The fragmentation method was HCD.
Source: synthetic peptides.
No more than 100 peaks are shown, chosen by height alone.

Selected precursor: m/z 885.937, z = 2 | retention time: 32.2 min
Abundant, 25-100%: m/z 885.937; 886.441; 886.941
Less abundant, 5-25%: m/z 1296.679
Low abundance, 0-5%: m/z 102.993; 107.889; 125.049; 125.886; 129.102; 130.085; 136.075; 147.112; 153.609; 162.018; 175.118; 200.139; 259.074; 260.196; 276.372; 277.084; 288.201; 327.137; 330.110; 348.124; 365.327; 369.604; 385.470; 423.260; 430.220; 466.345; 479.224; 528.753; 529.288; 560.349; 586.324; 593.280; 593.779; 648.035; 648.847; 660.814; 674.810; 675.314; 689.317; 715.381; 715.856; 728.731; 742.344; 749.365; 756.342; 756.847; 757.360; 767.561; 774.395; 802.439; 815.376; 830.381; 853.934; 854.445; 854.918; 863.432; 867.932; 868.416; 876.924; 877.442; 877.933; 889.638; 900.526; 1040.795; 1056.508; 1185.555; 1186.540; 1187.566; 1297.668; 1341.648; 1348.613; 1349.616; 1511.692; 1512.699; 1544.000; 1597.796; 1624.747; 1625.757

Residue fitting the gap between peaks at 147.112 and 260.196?
gap=113.084; residue=leucine or isoleucine (L/I); residue mass=113.084

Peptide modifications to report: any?
Yes; carbamidomethylation on C2 and carbamidomethylation on C5.

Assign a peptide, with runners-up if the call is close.
LC(cam)RPC(cam)QAAVEYYIK 0.99

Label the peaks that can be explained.
886.44 prec++ isotope, 885.94 prec++, 886.94 prec++ 2nd isotope, 675.31 b11++ isotope, 1512.70 b12 isotope, 593.28 b10++, 136.08 Imm-Y, 147.11 y1, 1185.56 b10, 260.20 y2, 1348.61 b11, 129.10 y1-H2O, 423.26 y3, 1511.69 b12, 756.34 b12++, 876.92 prec-H2O++, 756.85 b12++ isotope, 674.81 b11++, 1349.62 b11 isotope, 1624.75 b13, 1056.51 b9, 528.75 b9++, 430.22 b3, 586.32 y4, 1625.76 b13 isotope, 593.78 b10++ isotope, 1341.65 y11, 479.22 b8++, 815.38 b6, 749.37 y12++, 130.09 y1-NH3

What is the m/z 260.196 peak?
m/z 260.196: y2, the last 2 residues (IK), charge 1+.